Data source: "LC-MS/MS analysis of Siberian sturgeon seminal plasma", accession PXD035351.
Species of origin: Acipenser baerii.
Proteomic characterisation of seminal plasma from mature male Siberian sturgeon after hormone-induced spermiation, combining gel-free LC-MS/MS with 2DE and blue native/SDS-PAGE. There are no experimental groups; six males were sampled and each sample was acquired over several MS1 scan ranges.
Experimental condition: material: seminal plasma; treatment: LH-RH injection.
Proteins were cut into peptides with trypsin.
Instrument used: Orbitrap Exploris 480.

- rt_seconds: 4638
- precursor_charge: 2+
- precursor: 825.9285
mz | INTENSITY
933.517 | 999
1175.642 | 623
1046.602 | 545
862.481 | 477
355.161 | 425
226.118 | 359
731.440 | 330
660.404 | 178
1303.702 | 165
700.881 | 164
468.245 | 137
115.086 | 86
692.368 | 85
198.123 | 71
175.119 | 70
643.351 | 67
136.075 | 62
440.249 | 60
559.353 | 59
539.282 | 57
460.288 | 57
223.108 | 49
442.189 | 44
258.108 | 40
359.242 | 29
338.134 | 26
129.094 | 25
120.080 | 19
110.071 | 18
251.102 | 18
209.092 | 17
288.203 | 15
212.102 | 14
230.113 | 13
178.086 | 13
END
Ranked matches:
* YSPQEIAMATVTALR (99%)
PTMs: none | Chemical formula: C72H119N19O23S | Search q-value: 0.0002 | Neutral mass: 1649.842 Da | Residues the ladder does not order: Y1-S2
Fragment ions:
175.119	y1
288.203	y2
359.242	y3
460.288	y4
559.353	y5
660.404	y6
731.440	y7
862.481	y8
933.517	y9
1046.602	y10
1175.642	y11
1303.702	y12
700.881	y13(2+)
251.102	b2
643.351	y12-H2O(2+)
692.368	y13-NH3(2+)
223.108	a2
198.123	internal PQ-CO
226.118	internal PQ
230.113	internal QE-CO
258.108	internal QE
355.161	internal PQE
468.245	internal PQEI
539.282	internal PQEIA
136.075	immonium Y